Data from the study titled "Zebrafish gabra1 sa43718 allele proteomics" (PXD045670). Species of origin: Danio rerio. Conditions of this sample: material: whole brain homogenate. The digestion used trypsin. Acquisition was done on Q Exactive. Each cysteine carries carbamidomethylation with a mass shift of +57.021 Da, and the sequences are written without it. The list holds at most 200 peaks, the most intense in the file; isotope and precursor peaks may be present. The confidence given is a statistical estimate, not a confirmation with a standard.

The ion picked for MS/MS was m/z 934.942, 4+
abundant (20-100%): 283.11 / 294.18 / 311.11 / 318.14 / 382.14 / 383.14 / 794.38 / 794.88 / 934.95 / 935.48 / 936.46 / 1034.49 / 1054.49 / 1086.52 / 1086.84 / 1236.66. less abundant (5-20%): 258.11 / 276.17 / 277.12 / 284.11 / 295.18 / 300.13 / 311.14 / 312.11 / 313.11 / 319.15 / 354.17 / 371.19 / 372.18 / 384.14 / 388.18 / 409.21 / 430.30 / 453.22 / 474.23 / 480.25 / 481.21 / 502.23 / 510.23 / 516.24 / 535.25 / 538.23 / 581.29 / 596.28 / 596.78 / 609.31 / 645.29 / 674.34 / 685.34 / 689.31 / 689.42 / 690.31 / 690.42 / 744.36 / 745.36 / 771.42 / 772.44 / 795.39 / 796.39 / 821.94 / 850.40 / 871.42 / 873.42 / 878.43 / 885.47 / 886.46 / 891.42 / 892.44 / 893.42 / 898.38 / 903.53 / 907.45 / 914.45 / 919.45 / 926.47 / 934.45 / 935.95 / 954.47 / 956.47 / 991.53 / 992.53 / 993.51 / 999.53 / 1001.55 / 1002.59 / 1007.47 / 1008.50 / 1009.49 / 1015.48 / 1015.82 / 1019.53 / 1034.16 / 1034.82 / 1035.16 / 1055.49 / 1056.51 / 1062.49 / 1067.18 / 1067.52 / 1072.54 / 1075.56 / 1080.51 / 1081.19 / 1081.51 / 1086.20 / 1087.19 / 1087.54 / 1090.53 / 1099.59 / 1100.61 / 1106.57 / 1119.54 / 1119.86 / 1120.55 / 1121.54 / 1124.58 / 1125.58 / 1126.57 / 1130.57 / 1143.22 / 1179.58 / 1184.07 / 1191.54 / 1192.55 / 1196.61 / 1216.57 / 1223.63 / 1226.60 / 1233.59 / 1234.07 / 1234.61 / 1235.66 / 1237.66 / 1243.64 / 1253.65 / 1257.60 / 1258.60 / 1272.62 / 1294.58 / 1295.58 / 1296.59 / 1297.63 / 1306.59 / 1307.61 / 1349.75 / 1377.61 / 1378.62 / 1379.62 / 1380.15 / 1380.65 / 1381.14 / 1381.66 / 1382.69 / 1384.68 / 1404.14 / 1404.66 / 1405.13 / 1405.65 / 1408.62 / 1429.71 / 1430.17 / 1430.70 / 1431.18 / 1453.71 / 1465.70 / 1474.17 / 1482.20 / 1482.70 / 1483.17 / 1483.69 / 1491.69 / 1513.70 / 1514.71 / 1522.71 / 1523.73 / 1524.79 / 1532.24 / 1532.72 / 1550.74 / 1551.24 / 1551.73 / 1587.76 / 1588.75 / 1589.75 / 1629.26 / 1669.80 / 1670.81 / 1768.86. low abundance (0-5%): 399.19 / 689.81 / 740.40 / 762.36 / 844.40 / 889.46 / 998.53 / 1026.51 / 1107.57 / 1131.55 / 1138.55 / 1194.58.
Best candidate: M(ox)YAVGVGNAVEDELREIASEPIADHYFYTADFK, probability 0.99
Modified residues: oxidation on M1 | Molecular formula: C168H246N40O55S | Calculated monoisotopic mass: 3735.7403 Da | Matched intensity: 43% | Cleavages seen: 17 of 32 | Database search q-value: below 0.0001 | Protein match: Matrilin-1 (matn1, A5WWJ4) | Species: Danio rerio | Observed mass: 3735.739 Da | Residues whose order the peaks leave open: M1-Y2, G7-V10, E11-E20, P21-I22, F32-K33
Peak identities: 294.18 (y2 +FK); 409.21 (y3 +D); 480.25 (y4 +A); 581.29 (y5 +T); 744.36 (y6 +Y); 891.42 (y7 +F); 1054.49 (y8 +Y); 1191.54 (y9 +H); 596.28 (y9(2+)); 1306.59 (y10 +D); 1377.61 (y11 +A); 689.31 (y11(2+)); 1587.76 (y13 +PI); 794.38 (y13(2+)); 1380.15 (y23(2+)); 1550.74 (y27(2+)); 1034.16 (y27(3+)); 1067.18 (y28(3+) +V); 1086.20 (y29(3+) +G); 311.11 (b2 +M(ox)Y); 382.14 (b3 +A); 481.21 (b4 +V); 538.23 (b5 +G); 1629.26 (b29(2+)); 276.17 (y2-H2O); 873.42 (y7-H2O); 893.42 (y15-H2O(2+)); 1513.70 (y26-NH3(2+)); 1669.80 (y30-NH3(2+)); 318.14 (b3-CH4SO); 474.23 (b5-CH4SO); 283.11 (a2); 453.22 (a4); 934.95 (parent(4+)); 311.14 (int(YF)); 284.11 (a2+i); 295.18 (y2+i); 312.11 (b2+i); 319.15 (b3-CH4SO+i); 383.14 (b3+i); 596.78 (y9(2+)+i); 689.81 (y11(2+)+i); 690.31 (y11(2+)+2i); 745.36 (y6+i); 794.88 (y13(2+)+i); 795.39 (y13(2+)+2i); 1034.49 (y27(3+)+i); 1034.82 (y27(3+)+2i); 1035.16 (y27(3+)+3i); 1055.49 (y8+i); 1067.52 (y28(3+)+i); 1192.55 (y9+i); 1380.65 (y23(2+)+i); 1381.14 (y23(2+)+2i); 1551.24 (y27(2+)+i); 1588.75 (y13+i); 1589.75 (y13+2i)